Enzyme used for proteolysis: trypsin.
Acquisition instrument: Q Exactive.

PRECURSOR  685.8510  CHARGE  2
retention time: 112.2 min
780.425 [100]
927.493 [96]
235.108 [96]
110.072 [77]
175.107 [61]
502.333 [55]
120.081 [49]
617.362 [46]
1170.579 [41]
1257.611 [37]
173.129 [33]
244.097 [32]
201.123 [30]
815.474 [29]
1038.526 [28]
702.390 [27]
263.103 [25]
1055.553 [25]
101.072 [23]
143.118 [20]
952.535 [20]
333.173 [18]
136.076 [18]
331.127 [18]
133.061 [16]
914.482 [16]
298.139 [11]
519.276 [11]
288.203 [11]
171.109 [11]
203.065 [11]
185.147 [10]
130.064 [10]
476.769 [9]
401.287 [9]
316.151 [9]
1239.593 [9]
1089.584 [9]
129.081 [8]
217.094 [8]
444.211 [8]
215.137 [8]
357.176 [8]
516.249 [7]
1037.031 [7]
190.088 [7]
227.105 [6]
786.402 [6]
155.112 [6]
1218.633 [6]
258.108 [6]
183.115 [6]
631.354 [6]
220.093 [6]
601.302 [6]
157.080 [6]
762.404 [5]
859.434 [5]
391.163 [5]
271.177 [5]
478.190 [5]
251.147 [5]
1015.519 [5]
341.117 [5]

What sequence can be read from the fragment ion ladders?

The precursor m/z of 685.8510 at charge 2+ translates to a neutral mass of 1369.687 Da.

The y-ion series, read from the C-terminus, with a start of 19.018 (water plus a proton):
y2 288.203: +269.185 = a gap consistent with L/I + R
y3 401.287: +113.084 = L/I
y4 502.333: +101.046 = T
y5 617.362: +115.029 = D
y6 780.425: +163.063 = Y
y7 927.493: +147.068 = F
y8 1055.553: +128.060 = Q
y9 1170.579: +115.026 = D
y10 1257.611: +87.032 = S
From the last y ion up to MH+: 113.08 = L/I

In the b series, reading runs from the N-terminus and begins at a proton (1.007):
b2 201.123: +200.116 = a gap consistent with L/I + S, or T + V
b3 316.151: +115.028 = D
b4 444.211: +128.060 = Q

The steps fix LSDQFYDTL<gap 269.185>, where a mass stands for residues that they leave open. I and L are not distinguished.

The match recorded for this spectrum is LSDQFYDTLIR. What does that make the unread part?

Gap 269.185 -> IR (269.185)
Total: 1369.688 Da calculated, 1369.687 Da from the precursor.

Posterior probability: 99%
What each peak is: imm. Q at 101.072; imm. F at 120.081; imm. Y at 136.076; a2 at 173.129; b2-H2O at 183.115; b2 at 201.123; int. SD at 203.065; int. TL at 215.137; y2-NH3 at 271.177; y2 at 288.203; b3-H2O at 298.139; b3 at 316.151; int. SDQ at 331.127; int. DQF at 391.163; y3 at 401.287; b4 at 444.211; int. SDQF at 478.190; y4 at 502.333; y8-H2O^2+ at 519.276; y5 at 617.362; y6 at 780.425; y7 at 927.493; y8-NH3 at 1038.526; y8 at 1055.553; y9 at 1170.579; y10-H2O at 1239.593; y10 at 1257.611